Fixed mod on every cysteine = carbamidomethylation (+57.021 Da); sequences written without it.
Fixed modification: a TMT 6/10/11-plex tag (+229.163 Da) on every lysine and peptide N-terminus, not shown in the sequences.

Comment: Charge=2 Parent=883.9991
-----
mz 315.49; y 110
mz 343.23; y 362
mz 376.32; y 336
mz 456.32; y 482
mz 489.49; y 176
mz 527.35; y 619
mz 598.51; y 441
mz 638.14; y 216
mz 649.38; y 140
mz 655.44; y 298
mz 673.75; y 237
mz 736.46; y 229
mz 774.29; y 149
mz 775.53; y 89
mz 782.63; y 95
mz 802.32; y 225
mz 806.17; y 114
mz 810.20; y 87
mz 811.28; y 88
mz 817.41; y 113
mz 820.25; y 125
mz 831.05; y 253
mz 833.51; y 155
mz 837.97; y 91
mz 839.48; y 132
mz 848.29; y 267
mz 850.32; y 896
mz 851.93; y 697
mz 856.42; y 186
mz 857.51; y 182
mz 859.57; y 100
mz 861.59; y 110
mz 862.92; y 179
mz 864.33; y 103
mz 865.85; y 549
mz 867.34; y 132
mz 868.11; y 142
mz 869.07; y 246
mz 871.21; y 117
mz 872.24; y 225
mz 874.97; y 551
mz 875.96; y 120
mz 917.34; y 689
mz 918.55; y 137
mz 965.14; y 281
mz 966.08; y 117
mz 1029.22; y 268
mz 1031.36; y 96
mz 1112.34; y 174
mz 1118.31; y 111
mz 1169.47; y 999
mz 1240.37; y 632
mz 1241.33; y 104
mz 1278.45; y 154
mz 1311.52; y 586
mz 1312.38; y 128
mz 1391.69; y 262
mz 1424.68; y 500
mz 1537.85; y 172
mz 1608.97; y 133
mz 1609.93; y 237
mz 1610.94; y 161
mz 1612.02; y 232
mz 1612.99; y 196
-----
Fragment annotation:
  376.32 y1
  489.49 y2
  649.38 y3
  736.46 y4
  850.32 y5
  1112.34 y7
  1169.47 y8
  1240.37 y9
  1311.52 y10
  1424.68 y11
  343.23 b1
  456.32 b2
  527.35 b3
  598.51 b4
  655.44 b5
  802.32 b6
  917.34 b7
  1031.36 b8
  1278.45 b10
  1391.69 b11
  833.51 y5-NH3
  874.97 parent-H2O++
  1241.33 y9 isotope
  1312.38 y10 isotope
Best hit: LLAAGFDNSCIK (almost certain, 99%)
Modified residues: only the fixed ones
Molecular formula: C73[13C]8H133N17[15N]2O22S
Calculated monoisotopic mass: 1765.9802 Da
Mass error: +1.9 ppm
Matched intensity: 56%
Backbone bonds with an ion: 11 of 11
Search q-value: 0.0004
Source protein: TAF5-like RNA polymerase II p300/CBP-associated factor-associated factor 65 kDa subunit 5L (TAF5L, O75529)
Residues: 282-293
Observed mass: 1765.984 Da

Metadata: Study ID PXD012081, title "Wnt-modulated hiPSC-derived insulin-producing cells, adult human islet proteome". The origin of the sample is Homo sapiens. Sample details: run type: fraction series; material: hiPSC-derived pancreatic endocrine cells and adult pancreatic islets (mixed in TMT pool); extract: basic pH reversed-phase peptide fraction. Digestion protease: trypsin. Run on Orbitrap Fusion, fragmented with CID. Fragment tolerance: 0.5 m/z.